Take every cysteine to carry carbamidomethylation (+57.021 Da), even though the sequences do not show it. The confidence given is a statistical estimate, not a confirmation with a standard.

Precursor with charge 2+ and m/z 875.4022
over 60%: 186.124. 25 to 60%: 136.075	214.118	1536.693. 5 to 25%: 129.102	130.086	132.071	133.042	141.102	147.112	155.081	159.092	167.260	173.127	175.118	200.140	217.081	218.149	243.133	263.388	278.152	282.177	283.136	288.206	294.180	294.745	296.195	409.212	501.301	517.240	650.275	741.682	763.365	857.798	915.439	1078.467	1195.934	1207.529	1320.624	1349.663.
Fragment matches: y1-H2O = 129.102 | y1-NH3 = 130.086 | y1 = 147.112 | Imm-W = 159.092 | a2 = 186.124 | b2 = 214.118 | internal SE = 217.081 | internal EL = 243.133 | y2 = 278.152 | b3-H2O = 283.136 | y4-H2O = 517.240 | y5 = 650.275 | y6 = 763.365 | y9 = 1207.529 | y10 = 1320.624 | y12 = 1536.693
Candidates:
  NVSELEEWIDEQMK (0.99)
Molecular formula: C75H116N18O28S
Precursor mass error: -1.6 ppm
Share of listed intensity explained: 61%
Bond coverage: 7 of 13
Source protein: SH3 domain-containing protein (TRIADDRAFT_59818, B3S6I6)
Protein positions: 55-68
Measured neutral mass: 1748.790 Da
Residues the ladder does not order: N1-V2, S3-E4, E6-W8, D10-Q12

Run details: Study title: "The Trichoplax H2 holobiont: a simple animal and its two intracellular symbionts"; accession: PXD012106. The biological source of the sample is Trichoplax sp. H2. The sample: material: whole animals. The proteins underwent trypsin digestion. The peptide ions were fragmented by HCD; the mass spectrometer was Q Exactive.